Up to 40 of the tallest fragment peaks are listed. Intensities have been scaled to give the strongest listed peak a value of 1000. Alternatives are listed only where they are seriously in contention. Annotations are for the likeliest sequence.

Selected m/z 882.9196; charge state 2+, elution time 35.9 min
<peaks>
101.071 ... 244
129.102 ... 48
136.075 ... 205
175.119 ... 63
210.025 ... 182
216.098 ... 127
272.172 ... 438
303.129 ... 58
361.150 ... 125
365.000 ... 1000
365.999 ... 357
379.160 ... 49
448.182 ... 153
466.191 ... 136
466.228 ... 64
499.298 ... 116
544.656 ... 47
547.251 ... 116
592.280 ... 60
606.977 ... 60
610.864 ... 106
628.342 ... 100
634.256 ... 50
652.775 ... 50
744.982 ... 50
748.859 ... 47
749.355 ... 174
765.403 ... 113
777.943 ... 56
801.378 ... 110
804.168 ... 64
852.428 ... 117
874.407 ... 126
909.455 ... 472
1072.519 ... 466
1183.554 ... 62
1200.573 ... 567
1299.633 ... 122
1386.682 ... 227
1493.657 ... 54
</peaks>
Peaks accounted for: 175.119 [y1 +R]; 272.172 [y2 +P]; 499.298 [y4 +NI]; 628.342 [y5 +E]; 765.403 [y6 +H]; 852.428 [y7 +S]; 909.455 [y8 +G]; 1072.519 [y9 +Y]; 1200.573 [y10 +Q]; 1299.633 [y11 +V]; 1386.682 [y12 +S]; 801.378 [y14++ +SQ]; 379.160 [b3 +YSQ]; 466.191 [b4 +S]; 1493.657 [b13]; 1183.554 [y10-NH3]; 592.280 [y10-NH3++]; 748.859 [y13-H2O++]; 749.355 [y13-NH3++]; 361.150 [b3-H2O]; 448.182 [b4-H2O]; 547.251 [b5-H2O]; 874.407 [p-NH3++]; 216.098 [int(SQ)]; 303.129 [int(SQS)]; 101.071 [Imm-Q]; 136.075 [Imm-Y]
Hits: {"YSQSVQYGSHENIPR": 0.99}
Mods: none
Calculated monoisotopic mass: 1763.8227 Da
Explained intensity: 69%
Protein's organism: Mus musculus
Stretches of unproven order: S2-Q3, N12-I13

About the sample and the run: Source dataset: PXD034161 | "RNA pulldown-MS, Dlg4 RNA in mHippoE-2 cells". The specimen is from Mus musculus. Experimental condition: strain: mHippoE-2; material: hippocampal cell line lysate; extract: RNA pulldown, streptavidin-agarose, biotin elution. Digestion of the proteins employed trypsin. MS instrument: Q Exactive HF.